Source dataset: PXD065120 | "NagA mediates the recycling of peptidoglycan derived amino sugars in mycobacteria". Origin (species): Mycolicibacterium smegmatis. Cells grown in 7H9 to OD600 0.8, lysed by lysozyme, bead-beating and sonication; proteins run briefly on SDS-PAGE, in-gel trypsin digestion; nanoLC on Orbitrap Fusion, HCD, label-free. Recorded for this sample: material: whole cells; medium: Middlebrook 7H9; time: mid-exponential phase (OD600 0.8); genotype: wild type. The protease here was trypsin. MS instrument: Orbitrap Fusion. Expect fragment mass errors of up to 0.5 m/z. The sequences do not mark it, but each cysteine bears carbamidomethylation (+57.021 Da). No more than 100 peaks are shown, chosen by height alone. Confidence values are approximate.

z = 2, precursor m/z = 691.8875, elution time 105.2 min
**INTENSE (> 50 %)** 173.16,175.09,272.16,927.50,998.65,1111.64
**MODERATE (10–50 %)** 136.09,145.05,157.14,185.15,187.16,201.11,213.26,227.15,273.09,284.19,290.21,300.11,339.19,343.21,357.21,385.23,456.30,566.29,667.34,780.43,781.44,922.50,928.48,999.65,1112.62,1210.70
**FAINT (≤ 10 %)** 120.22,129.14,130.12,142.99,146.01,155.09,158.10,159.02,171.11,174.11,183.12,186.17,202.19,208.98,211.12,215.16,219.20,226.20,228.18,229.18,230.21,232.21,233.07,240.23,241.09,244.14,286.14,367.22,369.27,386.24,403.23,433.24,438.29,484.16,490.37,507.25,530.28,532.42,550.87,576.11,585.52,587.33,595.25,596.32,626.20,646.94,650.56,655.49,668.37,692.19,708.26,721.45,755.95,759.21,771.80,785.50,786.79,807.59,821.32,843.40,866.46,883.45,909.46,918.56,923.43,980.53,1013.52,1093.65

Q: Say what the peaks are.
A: 998.65 = y8; 173.16 = b2; 927.50 = y7; 1111.64 = y9; 272.16 = b3; 175.09 = y1; 780.43 = y6; 667.34 = y5; 928.48 = y7 M+1; 145.05 = a2; 1112.62 = y9 M+1; 999.65 = y8 M+1; 566.29 = y4; 136.09 = imm(Y); 456.30 = b5; 385.23 = b4; 1210.70 = y10; 157.14 = y1-18; 781.44 = y6 M+1; 357.21 = a4; 290.21 = y2; 367.22 = b4-18; 668.37 = y5 M+1; 403.23 = y3; 438.29 = b5-18; 120.22 = imm(F); 244.14 = a3; 909.46 = y7-18; 155.09 = b2-18

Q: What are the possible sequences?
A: TAVLAFLTYIDR
Est. probability: 0.99

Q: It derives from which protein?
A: TetR-family protein regulatory protein (MSMEG_0363, A0QPD8), residues 93 to 104; the same sequence is also encoded elsewhere (other genes: 1).

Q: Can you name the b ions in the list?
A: b2, b3, b4 and b5.

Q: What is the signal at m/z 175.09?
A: m/z 175.09: y1, the last residue (R), charge 1+.

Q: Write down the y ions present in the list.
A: y1, y2, y3, y4, y5, y6, y7, y8, y9 and y10.